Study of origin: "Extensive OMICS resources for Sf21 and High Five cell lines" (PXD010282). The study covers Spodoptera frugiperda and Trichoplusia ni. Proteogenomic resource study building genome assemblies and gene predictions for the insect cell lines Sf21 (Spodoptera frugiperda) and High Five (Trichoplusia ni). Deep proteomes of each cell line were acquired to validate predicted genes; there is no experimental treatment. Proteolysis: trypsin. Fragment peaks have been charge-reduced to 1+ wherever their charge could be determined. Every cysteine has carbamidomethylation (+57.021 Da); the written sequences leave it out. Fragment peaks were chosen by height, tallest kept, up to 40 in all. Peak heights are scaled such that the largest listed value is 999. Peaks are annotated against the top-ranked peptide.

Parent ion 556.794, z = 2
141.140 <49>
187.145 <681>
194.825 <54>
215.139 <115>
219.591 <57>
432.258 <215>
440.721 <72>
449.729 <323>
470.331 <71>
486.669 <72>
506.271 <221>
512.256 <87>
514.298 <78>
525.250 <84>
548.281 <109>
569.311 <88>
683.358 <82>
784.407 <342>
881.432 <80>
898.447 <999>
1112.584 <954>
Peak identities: 432.258 y4+, 569.311 y5+, 683.358 y6+, 784.407 y7+, 898.447 y8+, 449.729 y8++, 506.271 y9++, 215.139 b2+, 881.432 y8-NH3+, 440.721 y8-H2O++, 187.145 a2+, 548.281 p-NH3++, 1112.584 p+
Match: TLNTNHGSIR 0.99
Monoisotopic mass: 1111.5734 Da | Share of listed intensity explained: 89% | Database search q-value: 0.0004 | Precursor neutral mass: 1111.573 Da